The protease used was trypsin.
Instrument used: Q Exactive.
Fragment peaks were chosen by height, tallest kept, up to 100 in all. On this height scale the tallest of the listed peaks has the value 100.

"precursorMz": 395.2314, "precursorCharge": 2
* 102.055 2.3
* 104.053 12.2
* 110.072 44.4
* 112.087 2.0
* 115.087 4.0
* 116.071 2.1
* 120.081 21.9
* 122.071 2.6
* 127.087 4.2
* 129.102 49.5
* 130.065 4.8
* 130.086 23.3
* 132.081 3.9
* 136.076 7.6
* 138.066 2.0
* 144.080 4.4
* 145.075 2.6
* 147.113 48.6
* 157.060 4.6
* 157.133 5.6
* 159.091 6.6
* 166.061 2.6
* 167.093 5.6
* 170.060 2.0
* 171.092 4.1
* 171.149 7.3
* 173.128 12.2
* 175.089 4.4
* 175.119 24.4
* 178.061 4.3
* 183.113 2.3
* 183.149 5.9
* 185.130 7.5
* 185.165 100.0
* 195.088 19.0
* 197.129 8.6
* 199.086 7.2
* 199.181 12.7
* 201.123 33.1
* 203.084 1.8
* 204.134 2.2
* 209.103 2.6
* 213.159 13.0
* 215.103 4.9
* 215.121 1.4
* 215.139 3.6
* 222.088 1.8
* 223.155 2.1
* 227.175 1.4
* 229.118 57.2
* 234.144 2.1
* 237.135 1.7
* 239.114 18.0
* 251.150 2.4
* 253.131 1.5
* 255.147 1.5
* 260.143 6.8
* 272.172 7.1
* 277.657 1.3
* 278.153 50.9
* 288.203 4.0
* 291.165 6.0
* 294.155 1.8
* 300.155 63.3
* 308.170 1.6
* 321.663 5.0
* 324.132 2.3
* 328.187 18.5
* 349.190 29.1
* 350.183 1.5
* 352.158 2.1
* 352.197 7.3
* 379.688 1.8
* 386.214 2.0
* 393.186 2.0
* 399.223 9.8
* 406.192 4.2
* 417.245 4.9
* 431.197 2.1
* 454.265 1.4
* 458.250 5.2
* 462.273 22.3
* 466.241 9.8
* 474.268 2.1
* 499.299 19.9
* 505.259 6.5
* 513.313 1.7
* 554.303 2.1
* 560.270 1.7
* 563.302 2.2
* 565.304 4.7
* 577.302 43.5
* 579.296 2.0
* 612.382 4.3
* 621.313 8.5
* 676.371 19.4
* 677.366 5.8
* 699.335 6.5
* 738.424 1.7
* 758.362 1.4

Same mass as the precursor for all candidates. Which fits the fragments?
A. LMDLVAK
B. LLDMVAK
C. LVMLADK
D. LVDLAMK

D, that is, LVDLAMK.

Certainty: 0.99
Fragment ions: 104.05 (immonium M) | 129.10 (y1-H2O) | 130.09 (y1-NH3) | 147.11 (y1) | 185.17 (a2) | 213.16 (b2) | 260.14 (y2-H2O) | 278.15 (y2) | 300.16 (int DLA) | 328.19 (b3) | 349.19 (y3) | 399.22 (int VDLA) | 431.20 (int DLAM) | 462.27 (y4) | 560.27 (y5-NH3) | 577.30 (y5) | 676.37 (y6)